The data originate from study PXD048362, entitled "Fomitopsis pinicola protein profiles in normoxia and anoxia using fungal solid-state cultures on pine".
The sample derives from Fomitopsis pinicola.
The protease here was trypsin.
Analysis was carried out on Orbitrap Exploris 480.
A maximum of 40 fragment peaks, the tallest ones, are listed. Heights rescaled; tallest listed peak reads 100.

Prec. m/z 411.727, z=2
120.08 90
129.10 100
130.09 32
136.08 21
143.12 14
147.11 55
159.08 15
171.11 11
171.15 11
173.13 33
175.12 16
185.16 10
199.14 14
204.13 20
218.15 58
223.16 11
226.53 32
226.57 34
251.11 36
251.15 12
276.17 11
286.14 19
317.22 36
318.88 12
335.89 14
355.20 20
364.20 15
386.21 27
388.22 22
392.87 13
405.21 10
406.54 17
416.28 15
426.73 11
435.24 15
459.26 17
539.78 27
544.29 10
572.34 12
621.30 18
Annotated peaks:
y1	147.11
y2	204.13
y4	388.22
y5	459.26
y6	572.34
y7²⁺	355.20
b2	251.11
b3	364.20
b4	435.24
y1-H2O	129.10
y1-NH3	130.09
Top hit: [Acetyl]-AHLAPSGK [0.99]
Modifications: acetylation on the N-terminus | Calculated monoisotopic mass: 821.4396 Da | Explained intensity: 36% | Observed mass: 821.439 Da